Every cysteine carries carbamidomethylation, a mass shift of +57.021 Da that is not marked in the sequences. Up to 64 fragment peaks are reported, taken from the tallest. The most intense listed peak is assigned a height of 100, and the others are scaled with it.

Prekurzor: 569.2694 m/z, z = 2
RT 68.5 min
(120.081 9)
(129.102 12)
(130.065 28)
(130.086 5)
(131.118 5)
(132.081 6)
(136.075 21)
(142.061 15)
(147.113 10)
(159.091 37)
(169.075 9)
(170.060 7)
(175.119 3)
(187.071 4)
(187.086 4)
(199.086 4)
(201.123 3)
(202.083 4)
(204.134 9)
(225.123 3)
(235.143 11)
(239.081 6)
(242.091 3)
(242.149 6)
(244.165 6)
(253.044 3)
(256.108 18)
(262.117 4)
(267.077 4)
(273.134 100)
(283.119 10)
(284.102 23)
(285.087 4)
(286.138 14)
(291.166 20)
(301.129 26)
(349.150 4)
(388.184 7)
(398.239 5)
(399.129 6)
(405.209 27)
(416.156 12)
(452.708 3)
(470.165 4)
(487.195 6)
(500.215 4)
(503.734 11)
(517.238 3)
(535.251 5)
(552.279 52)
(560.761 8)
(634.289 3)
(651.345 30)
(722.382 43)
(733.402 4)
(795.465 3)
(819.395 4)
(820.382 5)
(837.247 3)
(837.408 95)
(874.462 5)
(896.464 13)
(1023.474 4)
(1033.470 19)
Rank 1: NWDAVFNSGK (confidence 99%)
Modified residues: none
Molecular formula: C51H72N14O16
Precursor mass error: -0.7 ppm
Matched intensity: 72%
Order not fixed by the main ion series: N1-W2
Fragment ions: 147.113 = y1 | 204.134 = y2 | 291.166 = y3 | 405.209 = y4 | 552.279 = y5 | 651.345 = y6 | 722.382 = y7 | 837.408 = y8 | 301.129 = b2 | 416.156 = b3 | 487.195 = b4 | 129.102 = y1-H2O | 130.086 = y1-NH3 | 388.184 = y4-NH3 | 535.251 = y5-NH3 | 819.395 = y8-H2O | 820.382 = y8-NH3 | 503.734 = y9-NH3^2+ | 283.119 = b2-H2O | 284.102 = b2-NH3 | 399.129 = b3-NH3 | 470.165 = b4-NH3 | 273.134 = a2 | 560.761 = parent-NH3^2+ | 187.071 = int(DA) | 202.083 = int(NS) | 262.117 = int(FN) | 286.138 = int(DAV) | 349.150 = int(FNS) | 120.081 = immonium F | 159.091 = immonium W

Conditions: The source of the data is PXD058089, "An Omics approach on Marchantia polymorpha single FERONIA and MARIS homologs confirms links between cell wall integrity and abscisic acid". organism=Marchantia polymorpha. Digestion was done with trypsin. Mass spectrometer: Q Exactive Plus. Fragmentation method: HCD.